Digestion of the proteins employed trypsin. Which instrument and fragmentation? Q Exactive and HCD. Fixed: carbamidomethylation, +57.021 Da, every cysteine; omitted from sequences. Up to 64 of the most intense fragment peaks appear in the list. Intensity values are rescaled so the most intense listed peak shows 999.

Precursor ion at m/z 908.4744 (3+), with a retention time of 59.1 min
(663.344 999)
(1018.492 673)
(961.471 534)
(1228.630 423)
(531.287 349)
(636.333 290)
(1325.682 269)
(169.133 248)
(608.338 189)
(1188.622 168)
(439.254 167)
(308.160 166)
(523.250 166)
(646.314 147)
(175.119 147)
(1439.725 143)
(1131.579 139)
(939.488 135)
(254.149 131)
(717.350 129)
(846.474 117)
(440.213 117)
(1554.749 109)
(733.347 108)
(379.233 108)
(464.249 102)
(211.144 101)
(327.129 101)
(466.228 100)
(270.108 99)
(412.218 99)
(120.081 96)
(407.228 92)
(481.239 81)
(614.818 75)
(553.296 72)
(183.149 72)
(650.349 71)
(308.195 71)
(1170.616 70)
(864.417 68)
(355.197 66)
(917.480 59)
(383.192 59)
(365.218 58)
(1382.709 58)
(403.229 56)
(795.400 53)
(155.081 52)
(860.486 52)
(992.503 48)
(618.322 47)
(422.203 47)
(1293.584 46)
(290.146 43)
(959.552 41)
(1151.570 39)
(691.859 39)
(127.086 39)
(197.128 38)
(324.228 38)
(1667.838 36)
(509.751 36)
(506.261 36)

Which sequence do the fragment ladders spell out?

The precursor at m/z 908.4744, charge 3+, has a neutral mass of 2722.401 Da.

Take water plus a proton (19.018) as the start and read the y series from the C-terminus:
y1 175.119: +156.101 = R
y2 290.146: +115.027 = D
y3 403.229: +113.083 = L/I
y? 531.287: +128.058 = a gap (could be Q, or A + G, in either order)
y? 646.314: +115.027 = D
y? 717.350: +71.036 = A
y? 864.417: +147.067 = F
y? 961.471: +97.054 = P
y? 1018.492: +57.021 = G
y? 1131.579: +113.087 = L/I
y? 1228.630: +97.051 = P
y? 1325.682: +97.052 = P
y? 1382.709: +57.027 = G
y? 1439.725: +57.016 = G
y? 1554.749: +115.024 = D
y? 1667.838: +113.089 = L/I
The whole peptide (MH+) lies 1055.57 above the last y ion, matching an unread stretch

b ions, from the N-terminus, starting at a proton (1.007):
b? 308.160: +307.153 = an unread stretch
b? 407.228: +99.068 = V
b? 464.249: +57.021 = G
b? 733.347: +269.098 = an unread stretch

From b 733.347, y 1667.838 and the neutral mass: 323.23 = an unread stretch

From these steps alone: <gap 307.153>VG<gap 269.098><gap 323.23>LDGGPPLGPFAD<gap 128.058>LDR. I and L are not distinguished.

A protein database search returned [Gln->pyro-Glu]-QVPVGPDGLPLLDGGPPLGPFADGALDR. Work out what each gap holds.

307.153 = [Gln->pyro-Glu]-QVP (calculated 307.153)
269.098 = PDG (calculated 269.101)
323.23 = LPL (calculated 323.221)
128.058 = GA (calculated 128.059)
The peptide's calculated mass is 2722.397 Da.

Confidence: confident
Assignments: y1 (175.119), y2 (290.146), y3 (403.229), y5 (531.287), y6 (646.314), y7 (717.350), y8 (864.417), y9 (961.471), y9(2+) (481.239), y10 (1018.492), y10(2+) (509.751), y11 (1131.579), y12 (1228.630), y12(2+) (614.818), y13 (1325.682), y13(2+) (663.344), y14 (1382.709), y14(2+) (691.859), y15 (1439.725), y16 (1554.749), y17 (1667.838), y19(2+) (939.488), b3 (308.160), b4 (407.228), b5 (464.249), b8 (733.347), a4 (379.233), int GP-28 (127.086), int GP (155.081), int VP-28 (169.133), int LP-28 (183.149), int VP (197.128), int LP (211.144), int PVG (254.149), int GPD (270.108), int PPL (308.195), int LPL (324.228), int GPDG (327.129), int GPPL (365.218), int PDGL (383.192), int PLLD (439.254), int PVGPD (466.228), int PVGPDG (523.250), int PLLDGG (553.296), imm. F (120.081)